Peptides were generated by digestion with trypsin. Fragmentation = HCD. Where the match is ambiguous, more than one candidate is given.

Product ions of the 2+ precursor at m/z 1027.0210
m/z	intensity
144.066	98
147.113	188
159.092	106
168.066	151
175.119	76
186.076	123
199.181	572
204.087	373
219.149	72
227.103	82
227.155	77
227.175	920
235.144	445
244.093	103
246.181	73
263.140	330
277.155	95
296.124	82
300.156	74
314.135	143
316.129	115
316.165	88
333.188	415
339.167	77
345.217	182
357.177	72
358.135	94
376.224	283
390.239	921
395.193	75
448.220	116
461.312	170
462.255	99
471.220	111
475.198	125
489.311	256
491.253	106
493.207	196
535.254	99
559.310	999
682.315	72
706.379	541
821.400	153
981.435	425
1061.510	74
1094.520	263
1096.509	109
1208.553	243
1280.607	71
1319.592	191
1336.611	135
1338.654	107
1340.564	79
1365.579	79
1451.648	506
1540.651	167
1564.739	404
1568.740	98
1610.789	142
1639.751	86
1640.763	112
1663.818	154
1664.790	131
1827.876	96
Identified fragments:
147.113	y1 +K
246.181	y2 +V
462.255	y4 +ES
559.310	y5 +P
706.379	y6 +F
821.400	y7 +D
981.435	y8 +C[Carbamidomethyl]
1094.520	y9 +L
1208.553	y10 +N
1336.611	y11 +Q
1451.648	y12 +D
1564.739	y13 +L
1663.818	y14 +V
227.175	b2 +LI
390.239	b3 +Y
489.311	b4 +V
1319.592	y11-17
199.181	a2
461.312	a4
227.103	int PE
235.144	int YV-28
244.093	int DQ
263.140	int YV
277.155	int IY
296.124	int PES-18
314.135	int PES
357.177	int LDQ
358.135	int DQN
376.224	int IYV
471.220	int LDQN
491.253	int YVLD
Proposed sequence: LIYVLDQNLC[Carbamidomethyl]DFPESVK 99%
PTMs: carbamidomethylation on C10; Chemical formula: C93H145N21O29S; Error: +1.8 ppm; Measured neutral mass: 2052.027 Da